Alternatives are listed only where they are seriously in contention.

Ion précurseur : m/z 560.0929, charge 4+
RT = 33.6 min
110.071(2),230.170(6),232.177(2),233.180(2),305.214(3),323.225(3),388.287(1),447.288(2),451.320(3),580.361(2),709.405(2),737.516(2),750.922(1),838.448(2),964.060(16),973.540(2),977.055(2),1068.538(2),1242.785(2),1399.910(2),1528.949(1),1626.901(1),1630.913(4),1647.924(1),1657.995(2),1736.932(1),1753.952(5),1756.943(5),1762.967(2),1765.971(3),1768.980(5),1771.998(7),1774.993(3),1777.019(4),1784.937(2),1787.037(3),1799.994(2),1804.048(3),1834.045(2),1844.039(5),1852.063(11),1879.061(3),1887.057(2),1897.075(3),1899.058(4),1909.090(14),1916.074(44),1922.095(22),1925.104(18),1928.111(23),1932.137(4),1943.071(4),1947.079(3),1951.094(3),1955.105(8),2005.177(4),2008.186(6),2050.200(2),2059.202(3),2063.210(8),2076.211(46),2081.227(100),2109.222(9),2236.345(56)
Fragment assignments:
451.320 → y1+ +K(+304.21)
580.361 → y2+ +E
709.405 → y3+ +E
838.448 → y4+ +E
1068.538 → y6+ +TE
750.922 → y7++ +K(+304.21)
737.516 → b1+ +(+304.21)-K(+304.21)
1399.910 → b4+ +K(+304.21)TE
1528.949 → b5+ +E
1657.995 → b6+ +E
1787.037 → b7+ +E
305.214 → whole tag
Ranked matches:
- (+304.21)-K(+304.21)K(+304.21)TEEEEK(+304.21) (prob. 0.90)
Molecular formula: C74[13C]28H173N15[15N]8O30
Error: +0.2 ppm
Intensity explained: 5%
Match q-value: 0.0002
Protein match: GRB10 interacting GYF protein 1 (Gigyf1, A0ABK0LD97)

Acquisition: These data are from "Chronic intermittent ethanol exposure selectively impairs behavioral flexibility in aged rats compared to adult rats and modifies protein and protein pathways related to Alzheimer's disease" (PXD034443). The sample under study is from Rattus norvegicus. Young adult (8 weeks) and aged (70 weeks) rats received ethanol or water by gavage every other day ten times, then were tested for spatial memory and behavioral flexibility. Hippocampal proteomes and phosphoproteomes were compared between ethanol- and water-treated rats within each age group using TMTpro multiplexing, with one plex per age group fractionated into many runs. Sample details: material: hippocampus; time: young adult (8 weeks old at start); tmt mix: ethanol gavage and water gavage rats; fraction: 7. Proteolysis was carried out with trypsin. Instrument: Q Exactive HF.